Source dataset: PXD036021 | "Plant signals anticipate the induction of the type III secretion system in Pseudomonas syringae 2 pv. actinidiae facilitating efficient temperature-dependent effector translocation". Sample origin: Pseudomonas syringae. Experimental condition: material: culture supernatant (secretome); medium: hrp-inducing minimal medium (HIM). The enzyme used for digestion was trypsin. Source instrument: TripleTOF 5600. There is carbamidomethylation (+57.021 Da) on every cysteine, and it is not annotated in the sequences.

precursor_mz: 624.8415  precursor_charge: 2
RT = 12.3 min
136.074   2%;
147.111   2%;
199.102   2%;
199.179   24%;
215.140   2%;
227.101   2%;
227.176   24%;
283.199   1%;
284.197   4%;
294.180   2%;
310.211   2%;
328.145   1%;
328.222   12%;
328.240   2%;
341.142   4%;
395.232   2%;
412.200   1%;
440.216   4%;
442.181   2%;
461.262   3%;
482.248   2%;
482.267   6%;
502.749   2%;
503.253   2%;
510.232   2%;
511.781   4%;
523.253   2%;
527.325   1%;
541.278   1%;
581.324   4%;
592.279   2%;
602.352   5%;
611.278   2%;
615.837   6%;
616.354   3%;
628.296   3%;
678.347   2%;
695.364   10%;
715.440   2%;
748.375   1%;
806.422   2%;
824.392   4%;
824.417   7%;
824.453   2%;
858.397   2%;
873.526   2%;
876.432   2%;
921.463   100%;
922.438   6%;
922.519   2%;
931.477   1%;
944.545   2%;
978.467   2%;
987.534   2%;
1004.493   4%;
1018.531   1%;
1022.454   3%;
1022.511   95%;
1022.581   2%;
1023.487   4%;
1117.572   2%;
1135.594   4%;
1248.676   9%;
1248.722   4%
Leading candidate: LITPENVSTFK (99%)
Modifications: none | Monoisotopic mass: 1247.6762 Da | Precursor error: -6.2 ppm | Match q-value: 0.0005 | Stretches of unproven order: none
Fragment annotation:
- y1, 147.111
- a2, 199.179
- internal IT, 215.140
- internal PE, 227.101
- b2, 227.176
- y2, 294.180
- b3-H2O, 310.211
- b3, 328.222
- internal PEN, 341.142
- y3, 395.232
- y4, 482.267
- y9-H2O++, 502.749
- y9-NH3++, 503.253
- y5, 581.324
- parent-H2O++, 615.837
- internal PENVST, 628.296
- y6-NH3, 678.347
- y6, 695.364
- y7, 824.417
- y8, 921.463
- y9-H2O, 1004.493
- y9, 1022.511
- y10-H2O, 1117.572
- y10, 1135.594
- parent, 1248.676